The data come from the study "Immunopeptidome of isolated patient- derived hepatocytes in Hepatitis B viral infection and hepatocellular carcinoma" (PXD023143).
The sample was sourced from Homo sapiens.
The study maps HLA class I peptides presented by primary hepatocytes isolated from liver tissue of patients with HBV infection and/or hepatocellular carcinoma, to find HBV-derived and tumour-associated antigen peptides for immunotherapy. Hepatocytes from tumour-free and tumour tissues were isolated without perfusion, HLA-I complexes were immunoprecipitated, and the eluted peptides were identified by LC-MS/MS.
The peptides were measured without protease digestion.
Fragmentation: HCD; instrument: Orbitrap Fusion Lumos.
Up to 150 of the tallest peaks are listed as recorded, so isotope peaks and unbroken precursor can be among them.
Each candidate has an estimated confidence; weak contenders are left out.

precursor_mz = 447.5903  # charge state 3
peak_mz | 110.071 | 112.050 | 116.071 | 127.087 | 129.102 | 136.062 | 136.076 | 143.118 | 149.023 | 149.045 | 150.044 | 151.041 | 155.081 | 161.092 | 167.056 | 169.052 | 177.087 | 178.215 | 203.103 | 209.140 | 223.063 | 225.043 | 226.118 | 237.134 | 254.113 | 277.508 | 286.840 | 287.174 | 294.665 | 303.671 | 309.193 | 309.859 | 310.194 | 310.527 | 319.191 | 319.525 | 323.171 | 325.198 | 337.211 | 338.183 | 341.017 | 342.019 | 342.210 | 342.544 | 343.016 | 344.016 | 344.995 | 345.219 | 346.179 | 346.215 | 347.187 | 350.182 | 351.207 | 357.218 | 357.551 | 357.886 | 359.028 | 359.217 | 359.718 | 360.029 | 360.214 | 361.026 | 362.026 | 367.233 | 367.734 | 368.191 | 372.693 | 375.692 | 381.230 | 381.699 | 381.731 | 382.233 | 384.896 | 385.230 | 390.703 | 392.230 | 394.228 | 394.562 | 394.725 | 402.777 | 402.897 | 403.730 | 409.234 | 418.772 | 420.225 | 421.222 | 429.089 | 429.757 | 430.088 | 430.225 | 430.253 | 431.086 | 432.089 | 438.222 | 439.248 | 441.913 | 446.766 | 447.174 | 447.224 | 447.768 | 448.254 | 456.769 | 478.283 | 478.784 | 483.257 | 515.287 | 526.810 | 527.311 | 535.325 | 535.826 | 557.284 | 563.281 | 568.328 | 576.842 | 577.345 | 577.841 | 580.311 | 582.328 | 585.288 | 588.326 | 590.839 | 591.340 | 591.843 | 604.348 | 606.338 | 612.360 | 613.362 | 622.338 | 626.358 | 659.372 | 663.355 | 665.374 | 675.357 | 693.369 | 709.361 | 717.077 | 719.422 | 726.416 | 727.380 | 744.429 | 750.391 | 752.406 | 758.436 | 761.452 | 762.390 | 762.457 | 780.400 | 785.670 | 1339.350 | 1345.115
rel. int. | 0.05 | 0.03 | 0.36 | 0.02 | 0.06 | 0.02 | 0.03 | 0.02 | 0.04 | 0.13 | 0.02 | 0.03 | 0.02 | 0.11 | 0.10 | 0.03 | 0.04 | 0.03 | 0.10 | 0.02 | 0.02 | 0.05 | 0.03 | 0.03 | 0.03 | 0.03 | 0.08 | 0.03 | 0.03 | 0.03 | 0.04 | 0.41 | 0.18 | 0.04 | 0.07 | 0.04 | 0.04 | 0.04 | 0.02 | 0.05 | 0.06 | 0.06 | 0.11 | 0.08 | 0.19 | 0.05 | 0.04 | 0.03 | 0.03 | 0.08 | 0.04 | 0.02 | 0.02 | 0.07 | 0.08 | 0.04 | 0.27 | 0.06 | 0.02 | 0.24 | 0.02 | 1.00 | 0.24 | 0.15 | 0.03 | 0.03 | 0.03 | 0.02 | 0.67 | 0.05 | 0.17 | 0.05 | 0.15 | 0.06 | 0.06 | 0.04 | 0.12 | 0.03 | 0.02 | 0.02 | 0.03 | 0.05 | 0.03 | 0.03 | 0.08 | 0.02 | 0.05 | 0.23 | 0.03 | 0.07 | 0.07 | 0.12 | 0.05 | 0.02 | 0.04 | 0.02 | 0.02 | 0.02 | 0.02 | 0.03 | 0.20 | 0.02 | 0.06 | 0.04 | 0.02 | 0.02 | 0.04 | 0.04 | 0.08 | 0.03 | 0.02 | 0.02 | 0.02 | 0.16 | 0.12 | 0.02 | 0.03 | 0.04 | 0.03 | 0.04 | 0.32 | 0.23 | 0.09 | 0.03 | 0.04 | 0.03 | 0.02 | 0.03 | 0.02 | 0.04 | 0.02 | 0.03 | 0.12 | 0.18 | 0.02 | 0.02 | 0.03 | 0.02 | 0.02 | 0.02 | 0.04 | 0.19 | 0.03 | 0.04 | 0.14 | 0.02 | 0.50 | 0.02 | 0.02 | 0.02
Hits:
1. RPRITHPPPQAA (confidence 99%)
Modifications: none | Molecular formula: C59H97N21O15 | Calculated mass: 1339.7473 Da | Matched intensity: 21% | Backbone bonds with an ion: 6 of 11 | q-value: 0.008 | Protein: Inhibin beta E chain (INHBE, P58166) | Residues: 60-71 | Measured neutral mass: 1339.749 Da
Fragment ions: H immonium 110.07, y2 161.09, b2-NH3 237.13, y4-H2O 368.19, b6²⁺ 381.23, b6²⁺+i 381.73, b6²⁺+2i 382.23, b7²⁺ 429.76, p-NH3³⁺ 441.91, b8²⁺ 478.28, b8²⁺+i 478.78, y5 483.26, b9²⁺ 526.81, b9²⁺+i 527.31, y6-NH3 563.28, y6 580.31, b10-NH3²⁺ 582.33, b10²⁺ 590.84, b10²⁺+i 591.34, b10²⁺+2i 591.84, b11²⁺ 626.36, b6-NH3 744.43, b6 761.45, b6+i 762.46